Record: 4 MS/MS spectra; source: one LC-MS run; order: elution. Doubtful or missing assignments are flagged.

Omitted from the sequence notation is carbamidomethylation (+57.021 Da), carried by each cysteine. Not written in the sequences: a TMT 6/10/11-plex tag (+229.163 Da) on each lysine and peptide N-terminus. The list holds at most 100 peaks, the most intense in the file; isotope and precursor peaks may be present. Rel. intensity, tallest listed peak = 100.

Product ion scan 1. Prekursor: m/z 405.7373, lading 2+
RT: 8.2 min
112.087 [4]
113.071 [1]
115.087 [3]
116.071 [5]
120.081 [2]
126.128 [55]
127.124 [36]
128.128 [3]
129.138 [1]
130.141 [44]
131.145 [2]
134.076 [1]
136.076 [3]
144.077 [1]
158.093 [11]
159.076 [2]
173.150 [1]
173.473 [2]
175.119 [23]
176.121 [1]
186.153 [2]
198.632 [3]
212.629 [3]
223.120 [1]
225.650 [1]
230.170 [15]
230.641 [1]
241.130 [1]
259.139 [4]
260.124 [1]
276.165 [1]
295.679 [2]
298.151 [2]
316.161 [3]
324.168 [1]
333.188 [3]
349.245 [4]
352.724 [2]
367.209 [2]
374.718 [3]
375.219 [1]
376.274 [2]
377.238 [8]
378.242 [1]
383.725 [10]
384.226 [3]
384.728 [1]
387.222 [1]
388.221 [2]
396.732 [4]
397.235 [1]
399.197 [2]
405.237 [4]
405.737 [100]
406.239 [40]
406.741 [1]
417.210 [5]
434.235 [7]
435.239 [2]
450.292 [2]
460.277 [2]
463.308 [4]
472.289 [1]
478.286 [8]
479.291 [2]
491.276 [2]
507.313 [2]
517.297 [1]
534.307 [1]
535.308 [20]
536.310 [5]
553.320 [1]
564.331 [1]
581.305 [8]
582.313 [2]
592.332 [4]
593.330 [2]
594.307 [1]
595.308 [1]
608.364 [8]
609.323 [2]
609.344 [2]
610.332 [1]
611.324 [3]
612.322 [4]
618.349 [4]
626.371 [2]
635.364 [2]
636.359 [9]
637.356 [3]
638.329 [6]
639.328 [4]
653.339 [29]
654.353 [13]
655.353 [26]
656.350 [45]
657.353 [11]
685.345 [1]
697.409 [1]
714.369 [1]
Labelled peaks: no ion series assigned
Proposed peptides: unassigned

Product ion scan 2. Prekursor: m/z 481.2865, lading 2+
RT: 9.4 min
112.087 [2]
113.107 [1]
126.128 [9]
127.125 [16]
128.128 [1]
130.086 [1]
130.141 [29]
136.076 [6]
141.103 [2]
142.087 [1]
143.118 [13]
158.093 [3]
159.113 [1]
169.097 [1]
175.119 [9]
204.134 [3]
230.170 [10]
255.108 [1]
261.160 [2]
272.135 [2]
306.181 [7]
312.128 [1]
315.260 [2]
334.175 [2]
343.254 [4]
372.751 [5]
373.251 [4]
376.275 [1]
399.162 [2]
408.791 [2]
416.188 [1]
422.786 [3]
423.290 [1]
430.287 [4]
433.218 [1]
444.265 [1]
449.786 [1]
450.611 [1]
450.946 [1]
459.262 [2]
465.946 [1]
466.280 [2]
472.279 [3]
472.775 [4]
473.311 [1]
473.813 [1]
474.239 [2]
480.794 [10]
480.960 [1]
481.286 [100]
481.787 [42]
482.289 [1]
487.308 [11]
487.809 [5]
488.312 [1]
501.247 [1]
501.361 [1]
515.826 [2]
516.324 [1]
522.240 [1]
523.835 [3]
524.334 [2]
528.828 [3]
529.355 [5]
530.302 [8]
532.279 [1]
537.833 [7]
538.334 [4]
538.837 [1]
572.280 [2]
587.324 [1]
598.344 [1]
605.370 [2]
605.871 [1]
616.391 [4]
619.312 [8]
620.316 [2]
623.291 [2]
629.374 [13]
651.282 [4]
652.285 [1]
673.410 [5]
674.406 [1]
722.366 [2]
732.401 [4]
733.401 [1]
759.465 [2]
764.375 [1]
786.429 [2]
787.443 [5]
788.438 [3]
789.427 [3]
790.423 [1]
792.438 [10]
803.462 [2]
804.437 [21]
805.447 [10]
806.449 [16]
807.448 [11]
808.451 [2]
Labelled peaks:
175.119	y1
433.218	y4
532.279	y5
619.312	y6
343.254	b1
430.287	b2
529.355	b3
616.391	b4
673.410	b5
787.443	b6
158.093	y1-NH3
272.135	y2-NH3
416.188	y4-NH3
315.260	a1
501.361	a3
472.279	precursor-H2O(2+)
472.775	precursor-NH3(2+)
481.286	precursor(2+)
112.087	R-NH3 immonium
230.170	tag ion
126.128	reporter ion
127.125	reporter ion
128.128	reporter ion
130.141	reporter ion
481.787	precursor(2+) iso1
482.289	precursor(2+) iso2
620.316	y6 iso1
Proposed peptides:
1) LSVSGNR (probable)
Precursor mass error: +3.0 ppm
Explained intensity: 52%
Bonds covered: 6 of 6

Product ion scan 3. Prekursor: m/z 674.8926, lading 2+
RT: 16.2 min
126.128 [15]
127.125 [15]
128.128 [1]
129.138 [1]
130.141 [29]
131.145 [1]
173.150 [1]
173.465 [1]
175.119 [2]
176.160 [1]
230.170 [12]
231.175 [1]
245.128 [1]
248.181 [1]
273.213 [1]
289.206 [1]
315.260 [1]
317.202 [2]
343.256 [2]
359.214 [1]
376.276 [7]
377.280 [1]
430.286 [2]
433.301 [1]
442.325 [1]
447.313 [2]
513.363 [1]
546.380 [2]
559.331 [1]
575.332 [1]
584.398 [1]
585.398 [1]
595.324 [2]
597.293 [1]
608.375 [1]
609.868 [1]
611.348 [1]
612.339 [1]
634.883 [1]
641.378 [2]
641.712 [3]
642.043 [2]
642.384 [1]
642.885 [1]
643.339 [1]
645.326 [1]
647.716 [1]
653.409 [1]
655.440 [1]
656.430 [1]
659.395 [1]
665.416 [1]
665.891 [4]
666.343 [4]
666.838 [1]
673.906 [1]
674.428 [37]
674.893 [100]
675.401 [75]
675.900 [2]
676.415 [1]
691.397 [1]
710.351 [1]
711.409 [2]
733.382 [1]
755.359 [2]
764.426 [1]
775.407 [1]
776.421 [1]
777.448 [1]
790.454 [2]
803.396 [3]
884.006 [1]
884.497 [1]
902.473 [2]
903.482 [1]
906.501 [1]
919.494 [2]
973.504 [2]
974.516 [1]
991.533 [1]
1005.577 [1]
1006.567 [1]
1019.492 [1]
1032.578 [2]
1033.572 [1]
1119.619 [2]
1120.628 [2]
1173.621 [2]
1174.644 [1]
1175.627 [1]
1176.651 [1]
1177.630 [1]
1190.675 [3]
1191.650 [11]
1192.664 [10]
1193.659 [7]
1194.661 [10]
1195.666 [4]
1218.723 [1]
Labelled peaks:
376.276	y1
447.313	y2
546.380	y3
790.454	y5
919.494	y6
1032.578	y7
317.202	b1
430.286	b2
559.331	b3
803.396	b5
902.473	b6
973.504	b7
289.206	a1
775.407	a5
665.891	precursor-H2O(2+)
674.893	precursor(2+)
230.170	tag ion
126.128	reporter ion
127.125	reporter ion
128.128	reporter ion
129.138	reporter ion
130.141	reporter ion
131.145	reporter ion
231.175	tag ion iso1
377.280	y1 iso1
675.401	precursor(2+) iso1
675.900	precursor(2+) iso2
903.482	b6 iso1
974.516	b7 iso1
Proposed peptides:
1) SLEDEVAK (favoured)

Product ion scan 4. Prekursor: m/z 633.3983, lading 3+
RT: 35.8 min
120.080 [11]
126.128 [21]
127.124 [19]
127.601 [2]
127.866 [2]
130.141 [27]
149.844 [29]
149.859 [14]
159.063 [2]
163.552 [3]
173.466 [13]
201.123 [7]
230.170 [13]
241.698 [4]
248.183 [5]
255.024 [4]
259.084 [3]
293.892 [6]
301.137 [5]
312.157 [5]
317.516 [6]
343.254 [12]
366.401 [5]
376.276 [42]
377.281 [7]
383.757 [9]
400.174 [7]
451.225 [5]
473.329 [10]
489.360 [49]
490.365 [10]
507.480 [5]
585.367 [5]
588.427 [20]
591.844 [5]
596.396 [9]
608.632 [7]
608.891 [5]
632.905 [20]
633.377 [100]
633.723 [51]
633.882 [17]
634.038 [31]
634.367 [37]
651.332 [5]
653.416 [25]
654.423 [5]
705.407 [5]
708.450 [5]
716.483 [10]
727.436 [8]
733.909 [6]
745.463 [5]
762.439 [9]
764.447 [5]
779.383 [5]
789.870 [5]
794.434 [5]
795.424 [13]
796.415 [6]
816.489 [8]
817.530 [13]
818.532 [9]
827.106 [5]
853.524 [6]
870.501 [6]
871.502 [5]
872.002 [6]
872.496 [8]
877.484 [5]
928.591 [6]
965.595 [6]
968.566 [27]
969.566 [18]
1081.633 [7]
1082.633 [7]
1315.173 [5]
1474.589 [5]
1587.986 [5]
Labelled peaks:
376.276	y1
489.360	y2
588.427	y3
716.483	y4
817.530	y5
343.254	b1
596.396	b4
653.416	b5
853.524	b7
968.566	b8
1081.633	b9
230.170	tag ion
126.128	reporter ion
127.124	reporter ion
130.141	reporter ion
377.281	y1 iso1
490.365	y2 iso1
654.423	b5 iso1
818.532	y5 iso1
969.566	b8 iso1
1082.633	b9 iso1
Proposed peptides:
1) LPGVGISDITQVLK (secure)
Precursor mass error: +4.0 ppm
Explained intensity: 38%
Bonds covered: 10 of 13

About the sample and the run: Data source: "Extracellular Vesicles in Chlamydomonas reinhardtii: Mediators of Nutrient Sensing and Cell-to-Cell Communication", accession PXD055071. The specimen is from Chlamydomonas reinhardtii. The sample: material: extracellular vesicles from culture medium. Enzyme: trypsin. Fragment spectra were generated by HCD and measured on Orbitrap Fusion.